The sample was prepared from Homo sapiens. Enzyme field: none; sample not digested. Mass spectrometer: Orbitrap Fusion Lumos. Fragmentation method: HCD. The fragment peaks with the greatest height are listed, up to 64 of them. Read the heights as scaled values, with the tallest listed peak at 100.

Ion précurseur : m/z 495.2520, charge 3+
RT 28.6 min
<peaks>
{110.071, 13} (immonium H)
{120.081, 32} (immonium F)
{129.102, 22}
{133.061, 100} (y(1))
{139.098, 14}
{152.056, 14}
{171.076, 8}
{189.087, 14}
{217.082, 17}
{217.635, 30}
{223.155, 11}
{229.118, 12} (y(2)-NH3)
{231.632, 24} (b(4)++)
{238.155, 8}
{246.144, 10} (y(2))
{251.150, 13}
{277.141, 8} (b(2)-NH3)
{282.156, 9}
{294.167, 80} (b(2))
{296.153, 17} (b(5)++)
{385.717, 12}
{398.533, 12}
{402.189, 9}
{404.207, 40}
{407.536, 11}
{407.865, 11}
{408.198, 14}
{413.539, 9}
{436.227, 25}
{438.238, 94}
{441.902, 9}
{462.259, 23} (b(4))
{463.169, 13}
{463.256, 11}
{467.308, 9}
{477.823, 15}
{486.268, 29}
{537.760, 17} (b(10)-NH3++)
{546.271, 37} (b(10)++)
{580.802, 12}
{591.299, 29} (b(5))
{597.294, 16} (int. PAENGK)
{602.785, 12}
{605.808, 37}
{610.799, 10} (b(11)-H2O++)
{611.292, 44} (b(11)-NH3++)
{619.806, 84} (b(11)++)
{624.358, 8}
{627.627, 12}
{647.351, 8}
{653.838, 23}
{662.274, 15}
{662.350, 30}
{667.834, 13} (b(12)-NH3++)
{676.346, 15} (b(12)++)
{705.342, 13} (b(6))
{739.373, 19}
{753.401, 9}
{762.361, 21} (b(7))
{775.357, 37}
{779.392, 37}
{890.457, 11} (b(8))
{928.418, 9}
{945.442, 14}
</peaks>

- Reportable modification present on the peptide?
  Nope.

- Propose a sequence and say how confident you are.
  {"RHPAENGKSNFLN": 0.99}